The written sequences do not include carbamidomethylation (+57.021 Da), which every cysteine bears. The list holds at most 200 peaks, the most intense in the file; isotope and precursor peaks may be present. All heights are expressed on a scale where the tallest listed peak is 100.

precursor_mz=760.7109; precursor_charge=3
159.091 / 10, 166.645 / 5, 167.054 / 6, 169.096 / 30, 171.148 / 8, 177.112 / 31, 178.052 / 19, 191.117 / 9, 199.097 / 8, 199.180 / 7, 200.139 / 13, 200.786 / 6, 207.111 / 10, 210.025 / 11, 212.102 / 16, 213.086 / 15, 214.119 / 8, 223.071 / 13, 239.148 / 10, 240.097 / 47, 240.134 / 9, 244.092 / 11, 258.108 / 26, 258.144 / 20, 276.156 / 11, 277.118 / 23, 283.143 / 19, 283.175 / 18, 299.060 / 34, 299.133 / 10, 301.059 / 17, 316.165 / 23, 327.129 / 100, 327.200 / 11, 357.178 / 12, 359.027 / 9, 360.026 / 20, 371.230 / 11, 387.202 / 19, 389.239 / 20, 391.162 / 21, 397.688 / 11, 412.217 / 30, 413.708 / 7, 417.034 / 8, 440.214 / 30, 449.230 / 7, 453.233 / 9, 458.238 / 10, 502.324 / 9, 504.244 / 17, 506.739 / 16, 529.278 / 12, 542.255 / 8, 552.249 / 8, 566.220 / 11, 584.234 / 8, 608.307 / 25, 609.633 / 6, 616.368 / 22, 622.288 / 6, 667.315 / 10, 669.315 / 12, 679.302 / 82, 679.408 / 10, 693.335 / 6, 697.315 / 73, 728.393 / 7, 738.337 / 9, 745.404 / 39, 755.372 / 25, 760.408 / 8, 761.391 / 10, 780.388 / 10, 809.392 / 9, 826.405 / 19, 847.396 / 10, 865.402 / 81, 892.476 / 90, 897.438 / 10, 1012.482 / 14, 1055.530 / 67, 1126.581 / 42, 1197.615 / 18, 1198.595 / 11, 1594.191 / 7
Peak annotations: [(276.16, "y2 +EK"), (389.24, "y3 +L"), (502.32, "y4 +L"), (616.37, "y5 +N"), (745.40, "y6 +E"), (892.48, "y7 +F"), (1055.53, "y8 +Y"), (1126.58, "y9 +A"), (1197.62, "y10 +A"), (258.11, "b2 +EQ"), (584.23, "b5 +PDN"), (697.32, "b6 +I"), (865.40, "b8 +PA"), (1012.48, "b9 +F"), (258.14, "y2-H2O"), (371.23, "y3-H2O"), (728.39, "y6-NH3"), (240.10, "b2-H2O"), (566.22, "b5-H2O"), (679.30, "b6-H2O"), (847.40, "b8-H2O"), (669.32, "a6"), (169.10, "int PA"), (213.09, "int PD"), (214.12, "int AAA"), (244.09, "int EN"), (277.12, "int FE"), (316.17, "int PAF"), (327.13, "int PDN"), (357.18, "int ENL"), (387.20, "int PAFA"), (391.16, "int FEN"), (440.21, "int PDNI"), (458.24, "int PAFAA"), (504.24, "int FENL"), (529.28, "int PAFAAA"), (608.31, "int PDNIPA")]
Likeliest peptide: EQPDNIPAFAAAYFENLLEK, probability 0.99
Formula: C105H154N24O33; Mass error: -0.1 ppm; Explained intensity: 65%; Organism: Mus musculus; Residues whose order the peaks leave open: E1-Q2, P3-N5, P7-A8, E19-K20

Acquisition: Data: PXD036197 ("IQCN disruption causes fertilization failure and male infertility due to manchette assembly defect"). Species of origin: Mus musculus. Experimental condition: strain: C57BL/6J; material: testis; time: 8 weeks of age; extract: calmodulin immunoprecipitation eluate. The proteins had been digested by trypsin. The experiment used Q Exactive HF as its mass spectrometer. Fragment peaks have been charge-reduced to 1+ wherever their charge could be determined.